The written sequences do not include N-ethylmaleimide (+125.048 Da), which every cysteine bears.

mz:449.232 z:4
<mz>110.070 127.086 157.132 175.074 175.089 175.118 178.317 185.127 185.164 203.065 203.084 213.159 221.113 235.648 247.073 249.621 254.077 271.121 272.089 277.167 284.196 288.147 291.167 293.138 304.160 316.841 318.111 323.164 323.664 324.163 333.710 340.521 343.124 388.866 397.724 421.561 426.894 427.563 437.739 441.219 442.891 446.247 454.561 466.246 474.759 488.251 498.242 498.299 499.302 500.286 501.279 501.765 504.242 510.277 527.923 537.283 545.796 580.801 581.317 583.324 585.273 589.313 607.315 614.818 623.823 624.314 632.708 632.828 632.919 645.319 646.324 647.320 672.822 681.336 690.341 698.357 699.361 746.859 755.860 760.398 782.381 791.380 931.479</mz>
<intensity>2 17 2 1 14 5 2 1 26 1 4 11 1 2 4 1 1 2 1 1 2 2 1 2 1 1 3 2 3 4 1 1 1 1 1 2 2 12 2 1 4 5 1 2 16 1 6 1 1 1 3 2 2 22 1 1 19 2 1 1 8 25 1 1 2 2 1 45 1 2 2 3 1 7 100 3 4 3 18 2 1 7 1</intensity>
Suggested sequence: VLAMDSSAAGPHRPTQR
Match probability: 99%
Modifications: none
Calculated monoisotopic mass: 1792.9002 Da
Bonds covered: 12 of 16
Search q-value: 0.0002
From protein: Aurora kinase (FGENESH: predicted gene_11.127, A0A0K3CMU6)
Location: 206-222
Annotated peaks: 690.34 = y13 2+ | 632.83 = y12 2+ | 185.16 = a2 | 589.31 = y11 2+ | 510.28 = y9 2+ | 545.80 = y10 2+ | 755.86 = y14 2+ | 474.76 = y8 2+ | 175.09 = int. AM-CO | 213.16 = b2 | 681.34 = y13-H2O 2+ | 791.38 = y15 2+ | 446.25 = y7 2+ | 175.12 = y1 | 203.08 = int. AM | 247.07 = int. MD | 501.28 = y4 | 647.32 = b13 2+ | 318.11 = int. AMD | 746.86 = y14-H2O 2+ | 157.13 = int. LA-CO | 284.20 = b3 | 501.77 = y9-NH3 2+ | 580.80 = y11-NH3 2+ | 624.31 = y12-NH3 2+ | 110.07 = immonium H | 623.82 = y12-H2O 2+ | 466.25 = y8-NH3 2+ | 504.24 = y14 3+ | 437.74 = y7-NH3 2+ | 537.28 = y10-NH3 2+ | 782.38 = y15-H2O 2+ | 397.72 = y6 2+ | 316.84 = y8 3+ | 203.07 = int. DS | 340.52 = y9 3+ | 185.13 = int. LA | 527.92 = y15 3+ | 931.48 = y8-NH3
Likely co-fragmented peptide: MRPLM[Oxidation]LSGHER, charge 3, m/z 448.23; its peaks: 288.15 = b2 | 304.16 = y2 | 441.22 = y3 | 498.24 = y4 | 585.27 = y5 | 645.32 = b5 | 698.36 = y6

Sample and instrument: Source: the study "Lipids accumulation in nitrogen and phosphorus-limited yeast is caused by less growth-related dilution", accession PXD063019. Organisms in this study: Yarrowia lipolytica and Rhodotorula toruloides. Conditions of this sample: strain: IFO0880; material: cells; method: label-free data-dependent acquisition, Orbitrap Fusion Lumos. Protease for the digest: trypsin. The experiment used HCD for fragmentation.